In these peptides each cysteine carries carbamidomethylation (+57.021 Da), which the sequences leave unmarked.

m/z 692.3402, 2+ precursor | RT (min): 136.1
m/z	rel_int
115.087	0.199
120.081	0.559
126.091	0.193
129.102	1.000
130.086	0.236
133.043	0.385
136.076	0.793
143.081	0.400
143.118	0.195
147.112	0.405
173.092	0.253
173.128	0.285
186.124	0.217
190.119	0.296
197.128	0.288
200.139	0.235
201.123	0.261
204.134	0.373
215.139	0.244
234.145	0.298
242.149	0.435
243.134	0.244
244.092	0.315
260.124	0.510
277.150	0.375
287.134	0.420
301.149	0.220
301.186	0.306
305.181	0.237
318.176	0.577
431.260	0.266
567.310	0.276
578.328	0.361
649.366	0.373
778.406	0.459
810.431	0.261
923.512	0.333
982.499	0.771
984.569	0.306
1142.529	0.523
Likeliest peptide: AAVCGFEAFINGK
Estimated confidence: very strong
Lower-ranked matches: n/a
Molecular formula: C62H94N16O18S | Calculated monoisotopic mass: 1382.6653 Da | Error: +0.4 ppm | Share of listed intensity explained: 53% | Cleavages seen: 10 of 12 | Source protein: Protein mono-ADP-ribosyltransferase PARP4 (PARP4, Q9UKK3) | Location: 665-677 | Protein's organism: Homo sapiens | Neutral mass: 1382.666 Da | Stretches of unproven order: G5-F6
What each peak is: 115.087 -> a2, 120.081 -> immonium F, 129.102 -> y1-H2O, 130.086 -> y1-NH3, 133.043 -> immonium C(cam), 143.081 -> b2, 147.112 -> y1, 186.124 -> y2-H2O, 204.134 -> y2, 242.149 -> b3, 301.149 -> y3-NH3, 318.176 -> y3, 431.260 -> y4, 578.328 -> y5, 649.366 -> y6, 778.406 -> y7, 982.499 -> y9, 1142.529 -> y10

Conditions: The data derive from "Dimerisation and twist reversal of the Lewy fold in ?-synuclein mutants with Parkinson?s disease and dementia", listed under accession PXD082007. Species of origin: Homo sapiens. Recorded for this sample: material: brain; extract: sarkosyl-insoluble fraction; clinical group: Parkinson's disease; method: label-free LC-MS/MS, Q Exactive Plus. The sample was digested using trypsin. For these spectra the fragmentation method was HCD.